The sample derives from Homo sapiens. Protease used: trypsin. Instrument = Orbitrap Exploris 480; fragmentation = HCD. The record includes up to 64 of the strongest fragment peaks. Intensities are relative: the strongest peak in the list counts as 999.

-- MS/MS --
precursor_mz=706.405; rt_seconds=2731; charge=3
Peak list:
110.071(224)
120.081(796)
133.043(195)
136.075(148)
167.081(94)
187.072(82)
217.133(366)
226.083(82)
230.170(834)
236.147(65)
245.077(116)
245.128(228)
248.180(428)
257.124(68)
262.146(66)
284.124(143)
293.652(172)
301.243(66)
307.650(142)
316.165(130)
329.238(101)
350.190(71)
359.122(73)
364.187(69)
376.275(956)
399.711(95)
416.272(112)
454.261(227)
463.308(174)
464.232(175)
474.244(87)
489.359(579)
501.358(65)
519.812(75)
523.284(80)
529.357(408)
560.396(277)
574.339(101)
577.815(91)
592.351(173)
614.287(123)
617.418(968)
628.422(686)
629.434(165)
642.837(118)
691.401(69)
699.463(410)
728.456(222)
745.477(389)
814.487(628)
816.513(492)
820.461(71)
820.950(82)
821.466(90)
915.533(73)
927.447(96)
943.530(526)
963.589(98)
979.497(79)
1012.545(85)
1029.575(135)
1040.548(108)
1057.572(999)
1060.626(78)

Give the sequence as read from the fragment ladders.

For precursor m/z 706.405 and charge 3+: neutral mass 2116.193 Da.

y series read C-terminus first; origin at water plus a proton (19.018):
y1 376.275: +357.257 = K(+229.16)
y2 489.359: +113.084 = L/I
y3 560.396: +71.037 = A
y4 617.418: +57.022 = G
y5 745.477: +128.059 = Q
y6 816.513: +71.036 = A
y7 963.589: +147.076 = F
y8 1060.626: +97.037 = P
Delta (MH+ - last y): 1056.57 = an unread stretch

The b ladder begins at 1.007 (a proton) and is read from the N-terminus:
b1 329.238: +328.231 = V with the terminal +229.16
b2 416.272: +87.034 = S
b3 529.357: +113.085 = L/I
b4 628.422: +99.065 = V
b5 699.463: +71.041 = A
b6 814.487: +115.024 = D
b7 943.530: +129.043 = E
b8 1057.572: +114.042 = N

With a calculated mass of 2116.193 Da, [+229.1629]-VSLVADENPFAQGALK[+229.1629] is the matched peptide. The mass differences alone cannot distinguish L from I.

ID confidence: confident
What each peak is: 1057.572 b8 | 617.418 y4 | 376.275 y1 | 230.170 tag ion | 120.081 immonium F | 628.422 b4 | 814.487 b6 | 489.359 y2 | 943.530 b7 | 816.513 y6 | 699.463 b5 | 529.357 b3 | 745.477 y5 | 217.133 internal PF-28 | 560.396 y3 | 245.128 internal PF | 728.456 y5-17 | 1029.575 a8 | 316.165 internal PFA | 245.077 internal DE | 416.272 b2 | 1040.548 b8-17 | 329.238 b1 | 963.589 y7 | 187.072 internal AD | 1060.626 y8 | 915.533 a7 | 359.122 internal DEN | 257.124 internal AQG | 301.243 a1 | 501.358 a3